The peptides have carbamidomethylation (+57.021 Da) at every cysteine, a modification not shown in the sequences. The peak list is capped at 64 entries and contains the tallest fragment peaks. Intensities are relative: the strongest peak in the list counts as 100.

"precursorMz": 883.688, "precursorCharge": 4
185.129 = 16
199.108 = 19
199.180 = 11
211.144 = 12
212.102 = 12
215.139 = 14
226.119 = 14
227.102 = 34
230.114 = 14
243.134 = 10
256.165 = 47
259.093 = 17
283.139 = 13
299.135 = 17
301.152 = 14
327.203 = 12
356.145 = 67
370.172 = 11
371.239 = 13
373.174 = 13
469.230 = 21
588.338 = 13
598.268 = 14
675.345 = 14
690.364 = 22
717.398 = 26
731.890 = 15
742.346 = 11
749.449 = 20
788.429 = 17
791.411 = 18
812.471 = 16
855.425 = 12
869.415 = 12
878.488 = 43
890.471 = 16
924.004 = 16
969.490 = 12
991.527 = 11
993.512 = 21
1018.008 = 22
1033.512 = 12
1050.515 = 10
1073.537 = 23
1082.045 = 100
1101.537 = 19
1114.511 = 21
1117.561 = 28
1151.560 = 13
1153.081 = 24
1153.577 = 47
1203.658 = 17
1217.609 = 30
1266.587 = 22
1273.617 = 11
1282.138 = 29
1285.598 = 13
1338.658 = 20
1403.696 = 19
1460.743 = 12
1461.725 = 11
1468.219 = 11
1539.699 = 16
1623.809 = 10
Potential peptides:
1. AAIASSPEELEEAAPQTGRYPCPLDEIRFWK | 99%
Modified residues: only the fixed ones; Molecular formula: C157H239N41O50S; Share of listed intensity explained: 50%; Bond coverage: 16 of 30; Protein: Dynein heavy chain (LMXM_13_1650, E9API9); Position in protein: 207-237; Stretches of unproven order: A1-I3, S5-E9, Q16-G18, P21-C22, P23-L24, I27-K31
Fragment matches:
mz,ion
256.17,b3
327.20,b4
356.15,int. PEE
469.23,int. PEEL
598.27,int. PEELE
749.45,y5
878.49,y6
890.47,y13^2
969.49,b10
993.51,y7
1033.51,y16^2
1073.54,y17-NH3^2
1082.05,y17^2
1117.56,y18^2
1153.08,y19^2
1153.58,y19^2 iso1
1203.66,y9
1217.61,y20^2
1273.62,y21-NH3^2
1282.14,y21^2
1338.66,y22^2
1460.74,y11
1623.81,y12

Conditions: Organism of origin: Leishmania mexicana MHOM/GT/2001/U1103. The sample: strain: MHOM/GT/2001/U1103 Cas9 T7; material: flagellar skeletons (axonemes) of promastigotes; genotype: parental (Cas9 T7); extract: detergent- and salt-insoluble flagellar skeleton fraction. The proteins had been digested by trypsin. Instrument = Q Exactive; fragmentation = HCD.